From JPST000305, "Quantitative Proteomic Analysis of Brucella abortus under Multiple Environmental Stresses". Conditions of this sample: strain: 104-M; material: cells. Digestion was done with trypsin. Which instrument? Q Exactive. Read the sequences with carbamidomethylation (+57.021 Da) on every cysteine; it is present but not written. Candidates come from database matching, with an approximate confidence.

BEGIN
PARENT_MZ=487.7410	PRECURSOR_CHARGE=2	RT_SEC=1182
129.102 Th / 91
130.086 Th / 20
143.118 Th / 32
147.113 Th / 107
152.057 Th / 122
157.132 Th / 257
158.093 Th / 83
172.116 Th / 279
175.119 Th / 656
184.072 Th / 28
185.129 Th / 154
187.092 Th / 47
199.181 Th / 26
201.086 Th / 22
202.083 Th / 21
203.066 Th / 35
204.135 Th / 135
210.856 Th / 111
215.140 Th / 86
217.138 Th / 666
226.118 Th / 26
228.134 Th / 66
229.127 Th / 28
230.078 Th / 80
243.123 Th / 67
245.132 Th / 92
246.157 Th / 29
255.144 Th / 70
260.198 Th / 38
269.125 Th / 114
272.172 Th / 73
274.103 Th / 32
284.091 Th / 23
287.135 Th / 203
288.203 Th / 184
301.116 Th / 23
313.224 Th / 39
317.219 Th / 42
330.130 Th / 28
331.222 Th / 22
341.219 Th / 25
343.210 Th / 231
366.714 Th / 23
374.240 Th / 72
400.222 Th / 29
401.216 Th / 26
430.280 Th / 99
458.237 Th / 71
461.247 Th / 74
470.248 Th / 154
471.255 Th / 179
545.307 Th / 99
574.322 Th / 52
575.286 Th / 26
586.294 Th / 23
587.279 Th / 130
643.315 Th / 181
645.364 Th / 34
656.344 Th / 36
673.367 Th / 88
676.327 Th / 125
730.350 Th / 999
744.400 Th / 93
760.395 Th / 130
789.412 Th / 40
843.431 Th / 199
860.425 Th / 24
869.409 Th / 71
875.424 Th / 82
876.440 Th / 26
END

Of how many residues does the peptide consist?
Number of residues: 9.

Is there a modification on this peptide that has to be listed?
The answer is no.

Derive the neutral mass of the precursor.
Mass (neutral) 973.467 Da, computed as (m/z − 1.00728) × 2.

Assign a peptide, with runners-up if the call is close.
MLSGQDAPR (confidence 0.99)

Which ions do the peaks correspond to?
y1-NH3+ 158.093
y1+ 175.119
a2+ 217.138
b2+ 245.132
y2-NH3+ 255.144
y2+ 272.172
internal-GQD 301.116
y3+ 343.210
y4+ 458.237
y5+ 586.294
y6+ 643.315
y7+ 730.350
y8+ 843.431

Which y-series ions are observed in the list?
y1, y2, y3, y4, y5, y6, y7 and y8.

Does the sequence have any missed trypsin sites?
No missed sites.